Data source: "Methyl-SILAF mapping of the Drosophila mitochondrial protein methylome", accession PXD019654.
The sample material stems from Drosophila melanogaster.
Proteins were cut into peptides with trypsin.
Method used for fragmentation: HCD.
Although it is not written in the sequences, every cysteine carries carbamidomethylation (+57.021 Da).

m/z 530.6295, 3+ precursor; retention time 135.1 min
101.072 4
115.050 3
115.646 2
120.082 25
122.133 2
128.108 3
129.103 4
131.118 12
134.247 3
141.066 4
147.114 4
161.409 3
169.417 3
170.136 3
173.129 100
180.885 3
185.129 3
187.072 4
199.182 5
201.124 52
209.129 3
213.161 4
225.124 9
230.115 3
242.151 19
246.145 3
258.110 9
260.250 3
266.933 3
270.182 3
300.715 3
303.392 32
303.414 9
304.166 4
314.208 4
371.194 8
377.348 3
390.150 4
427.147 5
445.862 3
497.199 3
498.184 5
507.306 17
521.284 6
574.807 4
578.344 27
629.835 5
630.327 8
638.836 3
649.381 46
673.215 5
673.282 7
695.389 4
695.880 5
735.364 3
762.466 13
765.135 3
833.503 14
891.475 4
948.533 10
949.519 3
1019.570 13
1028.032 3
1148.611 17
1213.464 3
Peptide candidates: {"SLLQEADALAAGFRK": "99%"}
Molecular formula: C70H116N20O22
Theoretical neutral mass: 1588.8573 Da
Mass error: +5.9 ppm
Share of listed intensity explained: 69%
Backbone bonds with an ion: 11 of 14
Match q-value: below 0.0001
Source protein: Medium-chain acyl-CoA ligase ACSF2, mitochondrial (Acsf2, Q9VMR6)
Protein positions: 79-93
Species: Drosophila melanogaster
Order not shown by the fragments: S1-L2, G12-R14
Peak labels: {"y1": 147.114, "y4": 507.306, "y5": 578.344, "y6": 649.381, "y7": 762.466, "y8": 833.503, "y9": 948.533, "y10": 1019.570, "y11": 1148.611, "y11^2": 574.807, "y12^2": 638.836, "b2": 201.124, "b3": 314.208, "y1-H2O": 129.103, "y12-H2O^2": 629.835, "y12-NH3^2": 630.327, "a2": 173.129, "internal-AL": 185.129, "internal-AD": 187.072, "internal-QE-CO": 230.115, "internal-LQ": 242.151, "internal-QE": 258.110, "internal-LQE": 371.194, "immonium Q": 101.072, "immonium F": 120.082}